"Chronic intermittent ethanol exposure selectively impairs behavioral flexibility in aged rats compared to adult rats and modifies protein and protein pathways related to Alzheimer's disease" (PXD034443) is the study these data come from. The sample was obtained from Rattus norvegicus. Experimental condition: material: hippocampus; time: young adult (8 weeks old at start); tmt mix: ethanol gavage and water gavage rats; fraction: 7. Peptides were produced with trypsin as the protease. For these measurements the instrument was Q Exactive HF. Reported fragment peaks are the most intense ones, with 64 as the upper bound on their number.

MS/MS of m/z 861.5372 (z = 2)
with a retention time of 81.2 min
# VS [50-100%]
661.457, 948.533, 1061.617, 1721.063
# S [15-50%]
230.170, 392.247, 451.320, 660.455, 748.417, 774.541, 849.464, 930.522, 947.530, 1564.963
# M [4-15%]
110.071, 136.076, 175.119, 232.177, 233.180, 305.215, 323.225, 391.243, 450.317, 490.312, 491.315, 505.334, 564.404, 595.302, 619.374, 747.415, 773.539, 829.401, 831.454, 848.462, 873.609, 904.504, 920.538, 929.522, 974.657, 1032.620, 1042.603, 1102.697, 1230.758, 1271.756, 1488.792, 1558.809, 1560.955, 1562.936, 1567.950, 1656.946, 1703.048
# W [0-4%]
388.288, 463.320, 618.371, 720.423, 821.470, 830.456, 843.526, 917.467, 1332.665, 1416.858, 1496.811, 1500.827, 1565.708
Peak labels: 305.215 [tag ion] | 392.247 [b1] | 451.320 [y1] | 463.320 [a2] | 491.315 [b2] | 564.404 [y2] | 619.374 [b3] | 661.457 [y3] | 720.423 [a4] | 748.417 [b4] | 774.541 [y4] | 821.470 [a5] | 831.454 [b5-H2O] | 849.464 [b5] | 873.609 [y5] | 920.538 [a6] | 930.522 [b6-H2O] | 948.533 [b6] | 974.657 [y6] | 1061.617 [b7] | 1271.756 [b9]
Proposed peptide: [TMTpro]-SVQETVLPIK[TMTpro] (0.99)
Theoretical neutral mass: 1721.0584 Da; Precursor mass error: +0.8 ppm; Organism: Rattus norvegicus; Order not shown by the fragments: none